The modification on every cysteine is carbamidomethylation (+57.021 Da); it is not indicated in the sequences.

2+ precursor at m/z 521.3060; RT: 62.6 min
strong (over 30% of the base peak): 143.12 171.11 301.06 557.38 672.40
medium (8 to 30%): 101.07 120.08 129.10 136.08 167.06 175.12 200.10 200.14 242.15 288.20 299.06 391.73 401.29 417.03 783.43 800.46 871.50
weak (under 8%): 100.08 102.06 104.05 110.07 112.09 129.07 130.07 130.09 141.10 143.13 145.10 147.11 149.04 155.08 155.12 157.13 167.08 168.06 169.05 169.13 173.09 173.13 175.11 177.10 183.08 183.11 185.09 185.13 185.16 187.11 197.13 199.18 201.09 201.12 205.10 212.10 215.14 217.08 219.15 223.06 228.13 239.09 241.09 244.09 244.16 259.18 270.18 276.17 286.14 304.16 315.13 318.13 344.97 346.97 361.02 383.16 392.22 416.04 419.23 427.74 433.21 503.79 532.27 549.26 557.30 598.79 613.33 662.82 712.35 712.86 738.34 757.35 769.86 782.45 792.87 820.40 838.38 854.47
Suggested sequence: GLAQDGVLLR, very strong, 99%
Mods: none | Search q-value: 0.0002 | From protein: AB hydrolase-1 domain-containing protein (AXG93_4225s1090, A0A176WU22) | Location: 347-356 | Observed mass: 1040.597 Da | Order taken from the database: G1-L2, G6-V7
Labelled peaks: {"immonium Q": 101.07, "immonium R-17": 112.09, "a2": 143.12, "int LA-28": 157.13, "b2": 171.11, "y1": 175.12, "int LA": 185.13, "int AQ": 200.10, "b3": 242.15, "int QD": 244.09, "int GVL": 270.18, "y2": 288.20, "int AQD": 315.13, "y7-18^2+": 391.73, "y7-17^2+": 392.22, "y3": 401.29, "y8-17^2+": 427.74, "y5": 557.38, "y6": 672.40, "y7-18": 782.45, "y7-17": 783.43, "y7": 800.46, "y8-17": 854.47, "y8": 871.50}

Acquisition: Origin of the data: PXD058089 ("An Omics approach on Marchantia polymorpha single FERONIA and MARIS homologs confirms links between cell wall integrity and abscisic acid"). The specimen is from Marchantia polymorpha. Protease used: trypsin. MS instrument: Q Exactive Plus | fragmentation: HCD.